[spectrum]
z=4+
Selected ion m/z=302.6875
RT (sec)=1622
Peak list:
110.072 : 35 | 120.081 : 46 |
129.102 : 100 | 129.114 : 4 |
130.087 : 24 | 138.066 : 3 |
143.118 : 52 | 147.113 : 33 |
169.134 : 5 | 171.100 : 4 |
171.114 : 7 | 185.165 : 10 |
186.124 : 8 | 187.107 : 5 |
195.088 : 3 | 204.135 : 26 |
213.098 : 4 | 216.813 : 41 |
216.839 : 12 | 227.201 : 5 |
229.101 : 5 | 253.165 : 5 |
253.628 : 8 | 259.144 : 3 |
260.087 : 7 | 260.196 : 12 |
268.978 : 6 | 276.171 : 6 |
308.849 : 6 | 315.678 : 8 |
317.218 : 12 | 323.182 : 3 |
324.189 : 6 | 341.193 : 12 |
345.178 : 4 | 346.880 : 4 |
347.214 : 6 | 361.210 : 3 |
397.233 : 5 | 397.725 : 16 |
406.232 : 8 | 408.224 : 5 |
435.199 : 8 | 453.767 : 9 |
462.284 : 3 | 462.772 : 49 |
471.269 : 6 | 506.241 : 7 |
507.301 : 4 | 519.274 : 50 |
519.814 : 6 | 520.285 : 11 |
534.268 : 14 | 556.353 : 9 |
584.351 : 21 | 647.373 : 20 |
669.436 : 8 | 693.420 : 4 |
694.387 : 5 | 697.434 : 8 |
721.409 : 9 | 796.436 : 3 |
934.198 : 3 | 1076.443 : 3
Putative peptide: AVLLRSGGLHGK
Probability correct: 99%
Modified residues: none
Theoretical neutral mass: 1206.7197 Da
Backbone bonds with an ion: 7 of 11
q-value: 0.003
Stretches of unproven order: A1-V2, R5-G7, G8-L9
Interpreted peaks: 110.072: imm. H, 129.102: y1-H2O, 129.114: imm. R, 130.087: y1-NH3, 143.118: a2, 147.113: y1, 171.100: y3^2+, 171.114: b2, 186.124: y2-H2O, 187.107: y2-NH3, 204.135: y2, 308.849: y9^3+, 323.182: y3-H2O, 341.193: y3, 406.232: y8^2+, 453.767: y9-H2O^2+, 462.772: y9^2+, 669.436: a7, 697.434: b7

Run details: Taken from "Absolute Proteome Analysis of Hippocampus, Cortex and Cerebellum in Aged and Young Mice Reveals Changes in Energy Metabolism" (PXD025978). The sample under study is from Mus musculus. Sample details: strain: C57BL/10J; extract: SDS lysate, MED FASP LysC and trypsin digest. The enzyme used for digestion was trypsin. Data were collected with HCD fragmentation on Q Exactive HF.